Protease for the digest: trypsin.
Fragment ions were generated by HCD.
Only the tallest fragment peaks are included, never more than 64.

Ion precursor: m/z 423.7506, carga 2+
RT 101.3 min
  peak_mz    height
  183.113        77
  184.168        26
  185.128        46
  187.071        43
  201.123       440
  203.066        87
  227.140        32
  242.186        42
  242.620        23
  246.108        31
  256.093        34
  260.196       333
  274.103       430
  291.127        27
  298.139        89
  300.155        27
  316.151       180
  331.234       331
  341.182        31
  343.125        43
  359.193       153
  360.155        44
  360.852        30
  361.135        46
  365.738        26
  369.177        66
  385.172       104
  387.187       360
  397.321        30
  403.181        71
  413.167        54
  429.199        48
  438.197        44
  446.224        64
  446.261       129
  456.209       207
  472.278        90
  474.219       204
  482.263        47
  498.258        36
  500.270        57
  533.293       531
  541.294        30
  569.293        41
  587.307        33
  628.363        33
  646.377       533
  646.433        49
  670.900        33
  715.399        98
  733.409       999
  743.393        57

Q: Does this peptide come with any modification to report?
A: No, there is none to report.

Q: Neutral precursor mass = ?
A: A neutral mass of 845.487 Da follows from (m/z − 1.00728) × 2.

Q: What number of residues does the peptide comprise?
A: Length: 8 residues.

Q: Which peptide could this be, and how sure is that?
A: LSLSDALK (confidence 0.99)

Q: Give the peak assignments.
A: {"y2": 260.196, "y3": 331.234, "y4": 446.261, "y5": 533.293, "y6": 646.377, "y7": 733.409, "b2": 201.123, "b6": 587.307, "y2-H2O": 242.186, "y6-H2O": 628.363, "y7-H2O": 715.399, "b2-H2O": 183.113, "b5-H2O": 498.258, "b6-H2O": 569.293, "int. AL": 185.128, "int. DA": 187.071, "int. SD": 203.066, "int. SDA-H2O": 256.093, "int. SDA": 274.103, "int. LSD-H2O": 298.139, "int. DAL": 300.155, "int. LSD": 316.151, "int. LSDA": 387.187, "int. SLSD": 403.181}

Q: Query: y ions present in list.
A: y2, y3, y4, y5, y6 and y7.

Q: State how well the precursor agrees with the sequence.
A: theoretical_mz=423.7502; error=+1.0 ppm.